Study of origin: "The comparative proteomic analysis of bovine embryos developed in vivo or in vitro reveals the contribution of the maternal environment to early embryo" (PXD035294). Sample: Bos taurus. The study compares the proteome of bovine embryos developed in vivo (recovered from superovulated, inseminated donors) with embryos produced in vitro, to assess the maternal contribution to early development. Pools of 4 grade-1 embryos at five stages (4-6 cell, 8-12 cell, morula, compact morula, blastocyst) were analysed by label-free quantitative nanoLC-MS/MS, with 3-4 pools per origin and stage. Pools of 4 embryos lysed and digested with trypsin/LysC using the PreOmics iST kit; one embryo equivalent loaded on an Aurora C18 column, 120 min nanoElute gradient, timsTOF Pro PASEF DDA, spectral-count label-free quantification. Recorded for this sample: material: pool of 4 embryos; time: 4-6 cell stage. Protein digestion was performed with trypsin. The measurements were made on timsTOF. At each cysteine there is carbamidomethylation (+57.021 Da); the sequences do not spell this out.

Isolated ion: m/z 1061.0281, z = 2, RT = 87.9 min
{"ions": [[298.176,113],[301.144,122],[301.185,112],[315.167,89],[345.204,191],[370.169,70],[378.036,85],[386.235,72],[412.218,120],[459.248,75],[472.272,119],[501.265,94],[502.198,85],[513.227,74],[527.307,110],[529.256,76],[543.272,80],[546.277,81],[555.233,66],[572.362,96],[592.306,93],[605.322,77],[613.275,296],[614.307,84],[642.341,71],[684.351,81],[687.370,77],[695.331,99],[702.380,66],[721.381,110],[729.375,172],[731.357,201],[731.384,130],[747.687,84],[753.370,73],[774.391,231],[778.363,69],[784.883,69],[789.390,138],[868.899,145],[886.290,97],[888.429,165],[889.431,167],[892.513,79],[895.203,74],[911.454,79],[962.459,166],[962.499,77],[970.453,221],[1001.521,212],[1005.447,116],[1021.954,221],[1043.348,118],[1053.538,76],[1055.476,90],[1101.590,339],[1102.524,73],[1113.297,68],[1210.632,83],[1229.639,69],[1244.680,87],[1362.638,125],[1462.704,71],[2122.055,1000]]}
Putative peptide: VSNLSEVYEVLNSDLNPTK
How sure: 0.90
Close rivals: none
Modifications: none
Chemical formula: C92H149N23O34
Error: -10.4 ppm
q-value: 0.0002
Neutral mass: 2120.042 Da
Labelled peaks: 459.248 = y4, 501.265 = b5, 613.275 = b6-NH3, 687.370 = y6, 729.375 = b7, 774.391 = y7, 888.429 = y8, 889.431 = y8 M+1, 1001.521 = y9, 1102.524 = b10-H2O, 1229.639 = y11